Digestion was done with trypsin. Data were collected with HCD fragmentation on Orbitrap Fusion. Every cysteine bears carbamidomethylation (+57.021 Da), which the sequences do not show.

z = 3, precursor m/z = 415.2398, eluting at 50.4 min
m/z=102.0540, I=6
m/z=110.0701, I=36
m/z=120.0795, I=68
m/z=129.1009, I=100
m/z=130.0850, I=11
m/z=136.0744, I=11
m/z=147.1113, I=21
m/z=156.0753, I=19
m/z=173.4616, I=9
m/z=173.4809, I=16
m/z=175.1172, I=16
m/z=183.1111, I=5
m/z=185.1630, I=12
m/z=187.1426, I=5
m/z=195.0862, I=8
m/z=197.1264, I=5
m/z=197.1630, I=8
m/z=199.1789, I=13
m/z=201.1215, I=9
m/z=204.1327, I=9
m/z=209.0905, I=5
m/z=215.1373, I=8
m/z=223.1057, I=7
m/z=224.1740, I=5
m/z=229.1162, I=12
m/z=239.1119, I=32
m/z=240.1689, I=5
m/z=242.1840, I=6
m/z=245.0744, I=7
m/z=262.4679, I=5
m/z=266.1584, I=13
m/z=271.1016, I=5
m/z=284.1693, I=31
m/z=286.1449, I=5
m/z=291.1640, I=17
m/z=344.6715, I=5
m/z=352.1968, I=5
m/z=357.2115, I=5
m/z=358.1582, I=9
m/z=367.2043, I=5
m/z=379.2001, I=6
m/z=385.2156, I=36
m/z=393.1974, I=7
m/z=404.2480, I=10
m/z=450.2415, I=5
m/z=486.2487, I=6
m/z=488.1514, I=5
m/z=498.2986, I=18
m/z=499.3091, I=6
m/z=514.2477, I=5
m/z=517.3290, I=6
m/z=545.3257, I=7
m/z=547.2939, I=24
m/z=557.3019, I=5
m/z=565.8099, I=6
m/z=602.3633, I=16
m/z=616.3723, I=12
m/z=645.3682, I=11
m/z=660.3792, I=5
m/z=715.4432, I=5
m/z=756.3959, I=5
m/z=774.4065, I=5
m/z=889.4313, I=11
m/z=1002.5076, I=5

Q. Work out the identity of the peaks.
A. 147.1113 = y1 +K | 284.1693 = y2 +H | 385.2156 = y3 +T | 498.2986 = y4 +I | 645.3682 = y5 +F | 774.4065 = y6 +E | 889.4313 = y7 +D | 1002.5076 = y8 +L | 565.8099 = y9^2 +K | 242.1840 = b2 +IK | 129.1009 = y1-H2O | 130.0850 = y1-NH3 | 266.1584 = y2-H2O | 367.2043 = y3-H2O | 756.3959 = y6-H2O | 224.1740 = b2-H2O | 291.1640 = b5-H2O^2 | 352.1968 = internal ITH | 357.2115 = internal KLD | 358.1582 = internal LDE | 486.2487 = internal KLDE | 102.0540 = Imm-E | 110.0701 = Imm-H | 120.0795 = Imm-F

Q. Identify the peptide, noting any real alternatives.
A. IKLDEFITHK (near certain)

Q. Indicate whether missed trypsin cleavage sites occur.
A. Count: 1. Location: after K2.

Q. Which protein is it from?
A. Alcohol dehydrogenase 1-like protein (ROHU_028014, A0A498M4S7), residues 327 to 336.